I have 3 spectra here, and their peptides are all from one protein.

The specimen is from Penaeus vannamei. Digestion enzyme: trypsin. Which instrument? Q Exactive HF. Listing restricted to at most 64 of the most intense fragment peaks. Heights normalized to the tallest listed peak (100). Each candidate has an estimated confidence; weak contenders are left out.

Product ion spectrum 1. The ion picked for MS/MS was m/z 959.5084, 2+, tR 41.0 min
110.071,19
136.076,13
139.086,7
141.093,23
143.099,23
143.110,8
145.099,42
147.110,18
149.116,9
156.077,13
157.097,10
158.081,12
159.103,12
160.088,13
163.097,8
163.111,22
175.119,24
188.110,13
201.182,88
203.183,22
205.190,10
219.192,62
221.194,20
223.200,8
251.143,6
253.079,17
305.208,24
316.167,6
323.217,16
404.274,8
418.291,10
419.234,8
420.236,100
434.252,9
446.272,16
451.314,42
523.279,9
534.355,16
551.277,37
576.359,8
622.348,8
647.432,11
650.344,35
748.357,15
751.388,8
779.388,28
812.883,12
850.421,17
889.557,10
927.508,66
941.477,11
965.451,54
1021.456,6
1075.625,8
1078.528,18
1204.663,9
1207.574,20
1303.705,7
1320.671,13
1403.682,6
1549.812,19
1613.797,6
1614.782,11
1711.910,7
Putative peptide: (itraq8)-DMVEADIELM(ox)K(itraq8)
Estimated probability: 99%
Runners-up: none close
Peak assignments:
305.21 → tag ion
420.24 → b1
451.31 → y1
523.28 → a2
534.36 → y2-CH4SO
551.28 → b2
622.35 → a3
647.43 → y3-CH4SO
650.34 → b3
751.39 → a4
779.39 → b4
850.42 → b5
889.56 → y5-CH4SO
927.51 → prec-CH4SO++
965.45 → b6
1075.63 → y7-CH4SO
1078.53 → b7
1204.66 → y8-CH4SO
1207.57 → b8
1320.67 → b9

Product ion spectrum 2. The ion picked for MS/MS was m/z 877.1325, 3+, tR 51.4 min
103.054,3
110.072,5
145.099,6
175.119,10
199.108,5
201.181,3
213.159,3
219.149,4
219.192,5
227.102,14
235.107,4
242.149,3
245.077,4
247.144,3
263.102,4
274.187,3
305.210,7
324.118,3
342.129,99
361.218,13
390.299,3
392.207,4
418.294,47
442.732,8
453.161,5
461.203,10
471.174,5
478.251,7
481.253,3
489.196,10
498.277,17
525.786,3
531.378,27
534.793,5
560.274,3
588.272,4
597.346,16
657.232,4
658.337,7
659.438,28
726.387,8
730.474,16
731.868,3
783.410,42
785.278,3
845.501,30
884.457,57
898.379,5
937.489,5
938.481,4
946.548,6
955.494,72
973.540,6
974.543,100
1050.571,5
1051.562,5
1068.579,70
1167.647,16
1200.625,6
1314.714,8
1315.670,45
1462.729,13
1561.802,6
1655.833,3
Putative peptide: (itraq8)-ILQADEPEDFVLATGEVHSVR
Estimated probability: 99%
Runners-up: none close
Peak assignments:
110.07 → H immonium
175.12 → y1
199.11 → internal EP-CO
213.16 → internal VL
219.15 → internal FV-CO
227.10 → internal EP
235.11 → internal DF-CO
242.15 → internal LQ
245.08 → internal DE
247.14 → internal FV
263.10 → internal DF
274.19 → y2
305.21 → tag ion
324.12 → internal DEP-H2O
342.13 → internal DEP
361.22 → y3
390.30 → a1
392.21 → y7++
418.29 → b1
442.73 → y8++
471.17 → internal DEPE
478.25 → y9++
481.25 → y4-NH3
489.20 → internal PEDF
498.28 → y4
525.79 → y10-H2O++
531.38 → b2
534.79 → y10++
597.35 → y5
659.44 → b3
726.39 → y6
730.47 → b4
783.41 → y7
845.50 → b5
884.46 → y8
937.49 → y9-H2O
946.55 → a6
955.49 → y9
974.54 → b6
1050.57 → y10-H2O
1068.58 → y10
1167.65 → y11
1314.71 → y12
1315.67 → b9
1462.73 → b10
1561.80 → b11
1655.83 → y15

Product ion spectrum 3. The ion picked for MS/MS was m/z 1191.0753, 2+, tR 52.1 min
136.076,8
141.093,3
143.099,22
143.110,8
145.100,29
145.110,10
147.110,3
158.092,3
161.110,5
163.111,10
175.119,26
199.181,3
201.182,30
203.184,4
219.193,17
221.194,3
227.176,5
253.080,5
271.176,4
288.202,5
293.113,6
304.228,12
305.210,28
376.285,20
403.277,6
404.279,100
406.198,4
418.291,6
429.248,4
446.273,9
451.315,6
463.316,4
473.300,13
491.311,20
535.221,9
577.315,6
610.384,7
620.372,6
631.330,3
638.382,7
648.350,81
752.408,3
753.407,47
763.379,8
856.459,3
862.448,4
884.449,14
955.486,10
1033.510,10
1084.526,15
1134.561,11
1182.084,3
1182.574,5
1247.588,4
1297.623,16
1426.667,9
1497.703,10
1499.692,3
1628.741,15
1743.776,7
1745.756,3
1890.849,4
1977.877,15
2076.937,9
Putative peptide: (itraq8)-VSFDMAEYTGNVDAMGTLR
Estimated probability: 99%
Runners-up: none close
Peak assignments:
136.08 → Y immonium
158.09 → y1-NH3
175.12 → y1
271.18 → y2-NH3
288.20 → y2
293.11 → internal EY
376.29 → a1
404.28 → b1
429.25 → y4-NH3
446.27 → y4
463.32 → a2
473.30 → b2-H2O
491.31 → b2
577.32 → y5
610.38 → a3
620.37 → b3-H2O
631.33 → y6-NH3
638.38 → b3
648.35 → y6
753.41 → b4
763.38 → y7
856.46 → a5
862.45 → y8
884.45 → b5
955.49 → b6
1033.51 → y10
1084.53 → b7
1134.56 → y11
1182.08 → prec-H2O++
1182.57 → prec-NH3++
1247.59 → b8
1297.62 → y12
1426.67 → y13
1497.70 → y14
1628.74 → y15
1743.78 → y16
1890.85 → y17
1977.88 → y18
2076.94 → b17-NH3

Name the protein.
GDP-mannose 4,6-dehydratase (C7M84_015328, A0A3R7M410).

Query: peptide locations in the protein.
VSFDMAEYTGNVDAMGTLR (94-112), ILQADEPEDFVLATGEVHSVR (240-260), DMVEADIELMK (335-345).

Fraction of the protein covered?
Residue count: 51 covered of 350 total (15%).